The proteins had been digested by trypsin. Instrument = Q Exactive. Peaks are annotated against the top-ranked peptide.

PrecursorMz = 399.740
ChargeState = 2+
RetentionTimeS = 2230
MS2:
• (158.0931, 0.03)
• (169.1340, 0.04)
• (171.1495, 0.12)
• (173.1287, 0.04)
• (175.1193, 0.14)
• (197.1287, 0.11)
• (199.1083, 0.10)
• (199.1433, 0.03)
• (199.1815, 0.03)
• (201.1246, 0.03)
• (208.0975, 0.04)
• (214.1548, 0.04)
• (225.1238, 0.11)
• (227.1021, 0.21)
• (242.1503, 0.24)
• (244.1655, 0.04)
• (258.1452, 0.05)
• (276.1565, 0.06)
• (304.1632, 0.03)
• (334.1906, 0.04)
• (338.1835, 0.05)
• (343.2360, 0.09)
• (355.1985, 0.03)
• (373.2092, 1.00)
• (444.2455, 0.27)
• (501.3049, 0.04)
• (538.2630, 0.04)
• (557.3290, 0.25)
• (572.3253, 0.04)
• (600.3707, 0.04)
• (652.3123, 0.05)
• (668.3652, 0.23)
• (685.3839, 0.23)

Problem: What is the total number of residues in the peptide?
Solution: Residue count: 7.

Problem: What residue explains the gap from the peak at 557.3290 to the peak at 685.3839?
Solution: The gap comes to 128.0549. The residue that fits is glutamine (Q), residue mass 128.0586.

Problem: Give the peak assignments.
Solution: {"int PE-28": 199.1083, "a2": 214.1548, "b2-17": 225.1238, "int PE": 227.1021, "b2": 242.1503, "y2-18": 258.1452, "y2": 276.1565, "y6-18^2": 334.1906, "y3-18": 355.1985, "y3": 373.2092, "y4": 444.2455, "y5": 557.3290, "y6-17": 668.3652, "y6": 685.3839}

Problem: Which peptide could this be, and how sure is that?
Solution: {"IQLAPEK": "99%"}

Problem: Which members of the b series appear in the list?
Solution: b2.

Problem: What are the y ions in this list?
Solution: y2, y3, y4, y5 and y6.